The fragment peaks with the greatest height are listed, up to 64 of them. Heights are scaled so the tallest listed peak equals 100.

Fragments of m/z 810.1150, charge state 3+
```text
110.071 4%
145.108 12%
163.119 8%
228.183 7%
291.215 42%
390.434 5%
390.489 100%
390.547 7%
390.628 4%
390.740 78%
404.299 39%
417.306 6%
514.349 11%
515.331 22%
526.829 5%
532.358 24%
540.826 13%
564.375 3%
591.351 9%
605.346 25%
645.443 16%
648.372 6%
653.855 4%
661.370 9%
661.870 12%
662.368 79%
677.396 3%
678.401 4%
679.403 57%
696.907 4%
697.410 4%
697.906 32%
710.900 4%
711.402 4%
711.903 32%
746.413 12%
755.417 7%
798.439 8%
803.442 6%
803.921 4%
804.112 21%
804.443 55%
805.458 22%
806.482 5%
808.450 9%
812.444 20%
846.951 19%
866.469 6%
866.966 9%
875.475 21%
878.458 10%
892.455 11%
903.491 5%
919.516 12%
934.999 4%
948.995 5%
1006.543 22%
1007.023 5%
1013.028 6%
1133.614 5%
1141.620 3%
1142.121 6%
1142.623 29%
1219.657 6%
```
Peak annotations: 291.215 (y1 +K[iTRAQ4plex]), 404.299 (y2 +L), 532.358 (y3 +Q), 645.443 (y4 +I), 919.516 (y6 +NC[Carbamidomethyl]), 1006.543 (y7 +S), 1219.657 (y9 +NV), 875.475 (y12++ +EK[iTRAQ4plex]E), 417.306 (b1 +[iTRAQ4plex]-K[iTRAQ4plex]), 564.375 (b2 +F), 679.403 (b3 +D), 808.450 (b4 +E), 540.826 (b5++ +K[iTRAQ4plex]), 605.346 (b6++ +E), 662.368 (b7++ +N), 711.903 (b8++ +V), 755.417 (b9++ +S), 812.444 (b10++ +N), 892.455 (b11++ +C[Carbamidomethyl]), 948.995 (b12++ +I), 1013.028 (b13++ +Q), 514.349 (y3-H2O), 515.331 (y3-NH3), 866.469 (y12-H2O++), 866.966 (y12-NH3++), 653.855 (b7-NH3++), 746.413 (b9-H2O++), 803.442 (b10-H2O++), 803.921 (b10-NH3++), 804.112 (prec-H2O+++), 804.443 (prec-NH3+++), 145.108 (whole tag)
Putative peptide: [iTRAQ4plex]-K[iTRAQ4plex]FDEK[iTRAQ4plex]ENVSNC[Carbamidomethyl]IQLK[iTRAQ4plex]
Reliability: 0.99
Modifications: an iTRAQ 4-plex tag on the N-terminus, an iTRAQ 4-plex tag on K1, an iTRAQ 4-plex tag on K5, carbamidomethylation on C11 and an iTRAQ 4-plex tag on K15
Molecular formula: C95[13C]12H178N26[15N]4O31S
Error: -1.9 ppm
Bond coverage: 14 of 14
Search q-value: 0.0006
Taxon: Homo sapiens
Order not shown by the fragments: none

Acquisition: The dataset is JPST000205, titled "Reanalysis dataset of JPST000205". The biological source of the sample is Homo sapiens. Quantitative proteomics comparing a metastatic clone of the colorectal cancer cell line HCT116 with its non-metastatic parent clone. Samples were iTRAQ 4-plex labelled (metastatic: 116/117. The sample: strain: HCT116; material: cells; health: colorectal cancer; itraq mix: metastatic clone (116, 117) vs non-metastatic parent clone (114, 115). Digestion enzyme: trypsin. The instrument was LTQ Orbitrap Velos.